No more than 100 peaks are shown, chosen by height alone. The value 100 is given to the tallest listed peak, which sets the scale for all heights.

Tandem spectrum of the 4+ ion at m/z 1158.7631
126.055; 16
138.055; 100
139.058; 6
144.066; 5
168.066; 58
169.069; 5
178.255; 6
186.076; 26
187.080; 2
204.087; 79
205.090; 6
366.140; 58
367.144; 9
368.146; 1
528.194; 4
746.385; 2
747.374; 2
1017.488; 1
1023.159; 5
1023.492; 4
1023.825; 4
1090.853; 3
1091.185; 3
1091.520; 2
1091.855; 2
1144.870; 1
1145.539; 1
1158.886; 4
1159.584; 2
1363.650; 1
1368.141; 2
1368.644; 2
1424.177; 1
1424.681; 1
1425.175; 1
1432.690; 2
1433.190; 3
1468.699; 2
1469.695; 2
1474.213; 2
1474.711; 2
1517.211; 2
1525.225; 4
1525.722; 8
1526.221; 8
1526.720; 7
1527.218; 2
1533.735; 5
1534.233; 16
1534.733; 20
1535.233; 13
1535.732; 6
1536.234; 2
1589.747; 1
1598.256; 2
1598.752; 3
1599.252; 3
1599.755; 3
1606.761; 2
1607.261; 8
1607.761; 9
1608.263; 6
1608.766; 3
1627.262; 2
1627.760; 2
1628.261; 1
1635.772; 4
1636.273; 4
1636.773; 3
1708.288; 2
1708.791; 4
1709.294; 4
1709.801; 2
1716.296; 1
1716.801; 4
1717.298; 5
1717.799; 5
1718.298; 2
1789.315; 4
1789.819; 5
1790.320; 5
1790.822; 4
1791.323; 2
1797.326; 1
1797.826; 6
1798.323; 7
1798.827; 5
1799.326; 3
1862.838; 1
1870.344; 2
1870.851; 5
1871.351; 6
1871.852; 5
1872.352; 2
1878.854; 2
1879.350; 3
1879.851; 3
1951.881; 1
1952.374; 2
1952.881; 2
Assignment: QFN[Glycan:HexNAc4Hex5Fuc1]STFRSVSELPIMHQDWLNGKE
Confidence: probable, 90%
PTMs: an N-glycan of composition HexNAc4Hex5Fuc1 on N3
Error: +1.7 ppm
Intensity explained: 65%
Bond coverage: 2 of 23
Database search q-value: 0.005
Stretches of unproven order: Q1-P13, I14-D18, W19-E24
Explained peaks: {"138.06": "oxonium HexNAc fragment", "204.09": "oxonium HexNAc", "366.14": "oxonium HexHexNAc", "168.07": "oxonium HexNAc-2H2O", "186.08": "oxonium HexNAc-H2O", "1534.73": "Y1(2+) iso2", "1534.23": "Y1(2+) iso1", "1535.23": "Y1(2+) iso3", "367.14": "oxonium HexHexNAc iso1", "1798.32": "Y4(2+) iso2", "205.09": "oxonium HexNAc iso1", "139.06": "oxonium HexNAc fragment iso1", "1797.83": "Y4(2+) iso1", "1717.30": "Y3(2+) iso2", "1533.74": "Y1(2+)", "1798.83": "Y4(2+) iso3", "169.07": "oxonium HexNAc-2H2O iso1", "144.07": "oxonium HexNAc fragment", "1717.80": "Y3(2+) iso3", "1716.80": "Y3(2+) iso1", "528.19": "oxonium Hex2HexNAc", "747.37": "b13(2+)", "746.39": "y6", "1606.76": "Y1+Fuc(2+)", "187.08": "oxonium HexNAc-H2O iso1", "1797.33": "Y4(2+)", "1716.30": "Y3(2+)", "368.15": "oxonium HexHexNAc iso2"}

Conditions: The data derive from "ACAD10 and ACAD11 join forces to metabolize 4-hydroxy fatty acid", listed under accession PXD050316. Species of origin: Homo sapiens. Sample details: material: cell lysate affinity pull-down; extract: anti-HA pull-down. The peptides result from digestion with Glu-C. Acquired on Orbitrap Fusion Lumos with HCD.